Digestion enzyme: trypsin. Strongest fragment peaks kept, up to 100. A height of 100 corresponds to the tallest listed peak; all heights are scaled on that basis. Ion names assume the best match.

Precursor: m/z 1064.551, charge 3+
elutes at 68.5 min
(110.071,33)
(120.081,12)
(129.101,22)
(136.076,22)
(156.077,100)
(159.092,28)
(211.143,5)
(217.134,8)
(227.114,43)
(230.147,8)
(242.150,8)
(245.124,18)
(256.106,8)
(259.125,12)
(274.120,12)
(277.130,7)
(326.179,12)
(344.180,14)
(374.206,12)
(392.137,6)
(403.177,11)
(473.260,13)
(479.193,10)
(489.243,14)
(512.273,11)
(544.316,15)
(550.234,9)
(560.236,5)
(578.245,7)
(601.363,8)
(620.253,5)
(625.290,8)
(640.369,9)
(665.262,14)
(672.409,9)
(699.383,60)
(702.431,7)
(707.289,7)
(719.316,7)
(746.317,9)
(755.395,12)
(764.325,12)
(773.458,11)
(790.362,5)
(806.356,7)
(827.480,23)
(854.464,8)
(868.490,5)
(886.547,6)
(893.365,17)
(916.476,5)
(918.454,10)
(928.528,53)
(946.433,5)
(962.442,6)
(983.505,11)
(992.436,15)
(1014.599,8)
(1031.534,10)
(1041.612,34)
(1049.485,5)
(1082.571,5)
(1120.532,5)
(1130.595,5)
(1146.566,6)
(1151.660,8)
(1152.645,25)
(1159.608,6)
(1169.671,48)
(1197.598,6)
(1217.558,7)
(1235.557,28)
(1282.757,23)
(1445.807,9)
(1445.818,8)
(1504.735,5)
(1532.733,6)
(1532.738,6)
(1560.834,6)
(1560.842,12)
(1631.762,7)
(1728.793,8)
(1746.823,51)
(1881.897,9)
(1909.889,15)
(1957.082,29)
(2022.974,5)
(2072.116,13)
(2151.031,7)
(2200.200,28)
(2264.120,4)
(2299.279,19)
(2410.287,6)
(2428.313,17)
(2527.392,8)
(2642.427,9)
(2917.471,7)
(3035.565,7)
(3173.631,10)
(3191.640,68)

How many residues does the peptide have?
The peptide is 27 residues long.

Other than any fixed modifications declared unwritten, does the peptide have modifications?
No, nothing to report.

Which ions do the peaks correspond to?
imm. H	110.071
imm. F	120.081
imm. Y	136.076
y1	156.077
imm. W	159.092
internal PI	211.143
y2	227.114
internal IQ	242.150
y4++	245.124
b2-H2O	256.106
b2	274.120
y3	326.179
internal PIY	374.206
b3-H2O	403.177
y4	489.243
internal PSLVD	512.273
internal PIYVA	544.316
b4	550.234
b5	665.262
y6	699.383
b6-H2O	746.317
b6	764.325
y7	827.480
b7	893.365
y8	928.528
b16-H2O++	946.433
b8	992.436
y9	1041.612
b9	1120.532
y10-H2O	1151.660
y10-NH3	1152.645
y10	1169.671
b10-H2O	1217.558
b10	1235.557
y11	1282.757
y12	1445.818
a13	1504.735
b13	1532.733
y13	1560.842
b15	1746.823
a16	1881.897
b16	1909.889
y17	1957.082
b17	2022.974
y18	2072.116
b18	2151.031
y19	2200.200
b19	2264.120
y20	2299.279
y21-H2O	2410.287
y21	2428.313
y22	2527.392
y23	2642.427
p	3191.640

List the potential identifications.
WSFEDVEVKDPSLVDYIQITKPIYVAH 99%

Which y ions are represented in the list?
y1, y2, y3, y4, y6, y7, y8, y9, y10, y11, y12, y13, y17, y18, y19, y20, y21, y22 and y23.

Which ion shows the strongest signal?
m/z 156.077 is identified as y1, representing the last residue (H), charge 1+.

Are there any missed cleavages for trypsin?
The sequence shows 1: after K9.